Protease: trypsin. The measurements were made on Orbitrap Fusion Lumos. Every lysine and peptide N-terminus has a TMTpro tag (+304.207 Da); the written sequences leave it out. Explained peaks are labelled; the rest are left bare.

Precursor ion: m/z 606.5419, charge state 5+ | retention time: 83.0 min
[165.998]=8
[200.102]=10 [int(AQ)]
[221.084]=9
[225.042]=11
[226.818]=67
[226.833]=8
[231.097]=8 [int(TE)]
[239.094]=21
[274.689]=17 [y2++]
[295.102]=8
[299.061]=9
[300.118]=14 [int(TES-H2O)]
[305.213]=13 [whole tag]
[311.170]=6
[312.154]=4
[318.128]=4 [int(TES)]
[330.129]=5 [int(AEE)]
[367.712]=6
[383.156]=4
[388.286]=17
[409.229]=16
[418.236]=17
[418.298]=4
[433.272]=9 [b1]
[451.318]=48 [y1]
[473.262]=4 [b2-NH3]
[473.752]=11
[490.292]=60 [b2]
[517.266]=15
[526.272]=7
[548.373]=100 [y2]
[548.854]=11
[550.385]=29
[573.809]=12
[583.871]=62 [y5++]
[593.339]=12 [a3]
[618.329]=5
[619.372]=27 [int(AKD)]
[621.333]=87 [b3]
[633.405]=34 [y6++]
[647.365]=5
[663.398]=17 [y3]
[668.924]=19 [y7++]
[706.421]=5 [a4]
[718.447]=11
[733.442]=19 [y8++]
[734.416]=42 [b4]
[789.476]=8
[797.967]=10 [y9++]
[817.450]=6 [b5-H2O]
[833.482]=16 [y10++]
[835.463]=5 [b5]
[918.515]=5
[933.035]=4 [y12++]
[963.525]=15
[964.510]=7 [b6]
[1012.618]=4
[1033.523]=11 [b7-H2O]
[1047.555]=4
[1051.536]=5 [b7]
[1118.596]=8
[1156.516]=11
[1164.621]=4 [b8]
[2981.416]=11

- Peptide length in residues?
  Number of residues: 20.

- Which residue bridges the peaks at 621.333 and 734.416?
  Gap: 113.083 | Match: leucine or isoleucine (L/I) | Residue mass: 113.084

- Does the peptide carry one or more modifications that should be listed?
  Nope.

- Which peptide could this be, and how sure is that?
    QGMITESLAQAEEAVAKDPK: secure, 99%

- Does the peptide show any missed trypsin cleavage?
  After K17; 1 in total.

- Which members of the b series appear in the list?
  b1, b2, b3, b4, b5, b6, b7 and b8.